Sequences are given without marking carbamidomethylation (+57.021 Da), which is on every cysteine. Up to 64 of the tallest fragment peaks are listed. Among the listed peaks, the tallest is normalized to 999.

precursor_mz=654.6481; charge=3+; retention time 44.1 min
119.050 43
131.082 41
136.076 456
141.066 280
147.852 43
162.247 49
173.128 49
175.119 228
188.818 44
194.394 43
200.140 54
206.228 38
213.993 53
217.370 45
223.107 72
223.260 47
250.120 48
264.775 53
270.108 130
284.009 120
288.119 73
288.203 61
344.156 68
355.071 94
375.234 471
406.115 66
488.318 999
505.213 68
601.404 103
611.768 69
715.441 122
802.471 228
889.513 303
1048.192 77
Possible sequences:
#1 (+42.01)-TEICNYSYSSNILSIR	99%
Elemental formula: C84H132N22O30S
Neutral mass: 1960.922 Da
Order taken from the database: T1-Y8
Annotation:
m/z 175.119: y1
m/z 288.203: y2
m/z 375.234: y3
m/z 488.318: y4
m/z 601.404: y5
m/z 715.441: y6
m/z 802.471: y7
m/z 889.513: y8
m/z 136.076: imm. Y

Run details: Organism of origin: Homo sapiens. Fragmentation type: HCD.